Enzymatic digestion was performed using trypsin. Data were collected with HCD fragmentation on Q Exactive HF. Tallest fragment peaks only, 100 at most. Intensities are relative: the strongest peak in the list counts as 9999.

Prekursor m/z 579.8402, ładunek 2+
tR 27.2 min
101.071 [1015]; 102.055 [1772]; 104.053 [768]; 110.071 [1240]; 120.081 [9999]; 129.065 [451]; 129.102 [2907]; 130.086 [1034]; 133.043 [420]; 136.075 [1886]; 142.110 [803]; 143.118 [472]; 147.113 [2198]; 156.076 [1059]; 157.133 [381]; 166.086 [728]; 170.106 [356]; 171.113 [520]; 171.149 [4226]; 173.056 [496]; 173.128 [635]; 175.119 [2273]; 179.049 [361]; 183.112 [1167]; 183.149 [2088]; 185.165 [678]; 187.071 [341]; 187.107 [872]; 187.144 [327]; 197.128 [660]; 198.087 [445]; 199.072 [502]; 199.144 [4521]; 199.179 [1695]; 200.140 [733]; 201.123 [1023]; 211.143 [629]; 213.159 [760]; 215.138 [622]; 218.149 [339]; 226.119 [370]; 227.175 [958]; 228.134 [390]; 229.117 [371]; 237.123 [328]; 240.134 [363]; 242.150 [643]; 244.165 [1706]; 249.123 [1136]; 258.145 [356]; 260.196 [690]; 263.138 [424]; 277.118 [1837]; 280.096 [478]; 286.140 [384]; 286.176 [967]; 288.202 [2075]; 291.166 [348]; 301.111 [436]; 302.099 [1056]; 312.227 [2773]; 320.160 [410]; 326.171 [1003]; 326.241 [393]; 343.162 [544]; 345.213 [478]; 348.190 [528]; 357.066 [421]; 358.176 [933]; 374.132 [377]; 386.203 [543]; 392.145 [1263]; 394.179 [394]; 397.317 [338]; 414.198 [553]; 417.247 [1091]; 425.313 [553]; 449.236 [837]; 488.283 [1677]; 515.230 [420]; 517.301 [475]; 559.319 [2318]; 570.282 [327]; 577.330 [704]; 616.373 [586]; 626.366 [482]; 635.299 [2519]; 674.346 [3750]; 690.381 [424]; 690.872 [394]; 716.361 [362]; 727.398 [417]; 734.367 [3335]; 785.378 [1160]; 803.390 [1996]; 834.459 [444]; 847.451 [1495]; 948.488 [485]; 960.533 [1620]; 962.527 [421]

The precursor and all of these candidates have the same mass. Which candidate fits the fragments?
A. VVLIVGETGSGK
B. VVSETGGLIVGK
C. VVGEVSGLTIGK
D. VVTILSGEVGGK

A fits best.

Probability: 0.99
Interpreted peaks: 199.144 b2, 171.149 a2, 734.367 y8, 129.102 y1-H2O, 312.227 b3, 635.299 y7, 147.113 y1, 102.055 Imm-E, 960.533 y10, 847.451 y9, 130.086 y1-NH3, 187.107 y2-NH3, 449.236 y5, 425.313 b4, 348.190 y4, 326.241 int(VLI), 286.140 int(VGE), 716.361 y8-H2O, 291.166 y3, 397.317 a4